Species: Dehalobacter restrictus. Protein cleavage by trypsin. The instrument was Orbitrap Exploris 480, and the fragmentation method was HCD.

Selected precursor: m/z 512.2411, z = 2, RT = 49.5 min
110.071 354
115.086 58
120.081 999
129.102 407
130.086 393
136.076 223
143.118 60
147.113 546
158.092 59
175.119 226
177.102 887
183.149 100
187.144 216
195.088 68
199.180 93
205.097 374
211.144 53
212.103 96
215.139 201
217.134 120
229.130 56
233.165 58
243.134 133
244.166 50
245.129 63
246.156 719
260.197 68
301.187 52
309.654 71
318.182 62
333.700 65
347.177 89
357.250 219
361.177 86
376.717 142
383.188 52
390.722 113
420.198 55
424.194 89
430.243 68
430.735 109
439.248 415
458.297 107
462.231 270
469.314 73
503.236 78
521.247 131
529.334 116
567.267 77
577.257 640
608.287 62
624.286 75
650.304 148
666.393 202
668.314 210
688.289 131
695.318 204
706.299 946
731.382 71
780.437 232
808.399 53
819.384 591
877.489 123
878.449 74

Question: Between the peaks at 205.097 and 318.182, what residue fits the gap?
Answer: The spacing comes out at 113.085. That corresponds to leucine or isoleucine (L/I), residue mass 113.084.

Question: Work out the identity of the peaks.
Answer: 120.081 Imm-F, 158.092 y1-NH3, 175.119 y1, 177.102 a2, 205.097 b2, 215.139 LE-CO internal, 229.130 y2-NH3, 243.134 LE internal, 246.156 y2, 318.182 b3, 462.231 y4, 503.236 parent-H2O 2+, 577.257 y5, 688.289 y6-H2O, 706.299 y6, 819.384 y7

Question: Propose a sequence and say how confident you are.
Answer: GFLEDTDAR - 99%

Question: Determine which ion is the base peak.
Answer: It is Imm-F at m/z 120.081: the immonium ion of phenylalanine.

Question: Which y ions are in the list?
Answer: y1, y2, y4, y5, y6 and y7.

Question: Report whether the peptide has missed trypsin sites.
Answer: None.

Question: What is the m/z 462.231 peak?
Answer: The peak at m/z 462.231 belongs to y4, i.e. the last 4 residues (TDAR), charge 1+.